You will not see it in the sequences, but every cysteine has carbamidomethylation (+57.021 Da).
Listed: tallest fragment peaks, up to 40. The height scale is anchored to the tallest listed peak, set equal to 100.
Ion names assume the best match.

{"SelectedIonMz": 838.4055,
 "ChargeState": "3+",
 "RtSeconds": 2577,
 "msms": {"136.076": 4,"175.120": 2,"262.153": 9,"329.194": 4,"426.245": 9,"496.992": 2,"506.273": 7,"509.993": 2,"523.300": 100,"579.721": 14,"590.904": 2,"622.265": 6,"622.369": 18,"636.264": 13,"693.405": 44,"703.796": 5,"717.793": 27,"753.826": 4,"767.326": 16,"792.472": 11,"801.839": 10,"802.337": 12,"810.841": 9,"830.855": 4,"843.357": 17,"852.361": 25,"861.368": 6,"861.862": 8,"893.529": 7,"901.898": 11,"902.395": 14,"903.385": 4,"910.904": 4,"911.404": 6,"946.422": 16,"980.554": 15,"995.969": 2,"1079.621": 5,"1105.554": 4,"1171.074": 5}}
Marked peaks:
ion	m/z
y1 +R	175.120
y3 +PG	329.194
y4 +P	426.245
y5 +P	523.300
y5^2+	262.153
y6 +V	622.369
y7 +A	693.405
y8 +V	792.472
y9 +T	893.529
y10 +S	980.554
y11 +V	1079.621
b9^2+	579.721
b10^2+ +I	636.264
b11^2+ +Y	717.793
b12^2+ +V	767.326
b13^2+ +S	810.841
b14^2+ +T	861.368
b15^2+ +V	910.904
b16^2+ +A	946.422
y5-NH3	506.273
b13-H2O^2+	801.839
b13-NH3^2+	802.337
b14-H2O^2+	852.361
b15-H2O^2+	901.898
b15-NH3^2+	902.395
immonium Y	136.076
b14^2+ isotope	861.862
b15^2+ isotope	911.404
Potential peptides:
#1 [+42.0106]-MMSDENHRDIYVSTVAVPPPGR - very high, 99%
Modifications: acetylation on the N-terminus
Chemical formula: C107H169N31O35S2
Calculated monoisotopic mass: 2512.1839 Da
Precursor error: +4.3 ppm
Cleavages seen: 12 of 21
Organism: Homo sapiens
Observed mass: 2512.195 Da
Residues the ladder does not order: M1-D9, P20-G21

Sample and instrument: The sample was sourced from Homo sapiens. Frag. method: HCD.